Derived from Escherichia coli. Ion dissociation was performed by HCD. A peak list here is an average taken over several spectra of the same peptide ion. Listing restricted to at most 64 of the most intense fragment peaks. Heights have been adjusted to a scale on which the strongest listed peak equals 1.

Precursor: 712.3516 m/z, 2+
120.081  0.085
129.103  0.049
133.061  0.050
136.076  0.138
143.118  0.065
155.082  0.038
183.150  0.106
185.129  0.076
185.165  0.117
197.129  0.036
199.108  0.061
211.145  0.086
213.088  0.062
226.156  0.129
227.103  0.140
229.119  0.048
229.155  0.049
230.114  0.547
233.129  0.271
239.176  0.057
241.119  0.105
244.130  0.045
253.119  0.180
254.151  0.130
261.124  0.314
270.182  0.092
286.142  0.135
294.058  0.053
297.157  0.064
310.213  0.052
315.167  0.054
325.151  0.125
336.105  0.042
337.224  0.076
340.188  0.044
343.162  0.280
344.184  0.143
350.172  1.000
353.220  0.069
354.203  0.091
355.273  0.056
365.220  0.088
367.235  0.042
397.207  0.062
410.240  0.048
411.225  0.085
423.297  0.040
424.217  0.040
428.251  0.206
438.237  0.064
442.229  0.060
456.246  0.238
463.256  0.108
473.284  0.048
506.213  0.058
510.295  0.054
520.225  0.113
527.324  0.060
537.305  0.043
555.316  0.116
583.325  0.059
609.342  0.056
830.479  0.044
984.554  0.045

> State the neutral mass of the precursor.
Result 1422.689 Da; calc: (m/z − 1.00728) × 2.

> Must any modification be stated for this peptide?
Yes, as follows: cysteinylation on C9.

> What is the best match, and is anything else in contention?
GDLGLVIAC[Cysteinyl]LPYA
Confidence: 0.99

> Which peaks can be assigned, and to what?
253.119 is y2, 350.172 is y3, 463.256 is y4, 286.142 is b3, 343.162 is b4, 456.246 is b5, 555.316 is b6, 325.151 is b4-H2O, 438.237 is b5-H2O, 537.305 is b6-H2O, 315.167 is a4, 428.251 is a5, 527.324 is a6, 270.182 is internal-GLV, 506.213 is internal-VIAC[Cysteinyl], 520.225 is internal-IAC[Cysteinyl]L, 136.076 is imm. Y